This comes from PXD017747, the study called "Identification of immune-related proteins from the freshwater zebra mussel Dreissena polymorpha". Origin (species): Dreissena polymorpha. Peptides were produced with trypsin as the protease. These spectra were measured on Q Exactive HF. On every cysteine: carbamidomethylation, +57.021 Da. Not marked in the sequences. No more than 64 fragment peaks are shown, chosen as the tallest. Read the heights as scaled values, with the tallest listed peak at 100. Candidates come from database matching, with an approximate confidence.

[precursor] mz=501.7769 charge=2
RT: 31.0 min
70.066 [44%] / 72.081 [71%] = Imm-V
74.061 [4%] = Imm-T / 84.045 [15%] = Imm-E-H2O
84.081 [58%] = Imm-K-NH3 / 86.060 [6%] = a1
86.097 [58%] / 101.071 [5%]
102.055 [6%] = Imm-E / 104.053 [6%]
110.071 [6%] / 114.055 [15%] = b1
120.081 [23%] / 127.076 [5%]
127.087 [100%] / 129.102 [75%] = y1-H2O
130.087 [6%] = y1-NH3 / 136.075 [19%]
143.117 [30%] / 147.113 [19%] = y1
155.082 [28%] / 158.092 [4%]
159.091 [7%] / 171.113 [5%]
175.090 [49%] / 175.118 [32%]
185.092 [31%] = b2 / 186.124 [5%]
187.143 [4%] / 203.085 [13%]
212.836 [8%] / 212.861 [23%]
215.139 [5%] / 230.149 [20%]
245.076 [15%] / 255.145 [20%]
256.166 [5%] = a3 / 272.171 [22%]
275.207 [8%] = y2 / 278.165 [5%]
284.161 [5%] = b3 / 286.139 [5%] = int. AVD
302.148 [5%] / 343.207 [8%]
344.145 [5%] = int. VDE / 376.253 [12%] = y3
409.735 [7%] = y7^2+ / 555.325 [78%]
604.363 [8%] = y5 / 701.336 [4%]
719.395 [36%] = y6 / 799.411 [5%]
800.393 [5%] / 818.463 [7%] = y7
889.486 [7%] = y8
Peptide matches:
#1 [+42.0106]-AAVDEVTKK	99%
Molecular formula: C43H75N11O16 | Monoisotopic mass: 1001.5393 Da | Precursor error: -0.1 ppm | Cleavages seen: 7 of 8 | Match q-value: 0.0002 | Order taken from the database: E5-V6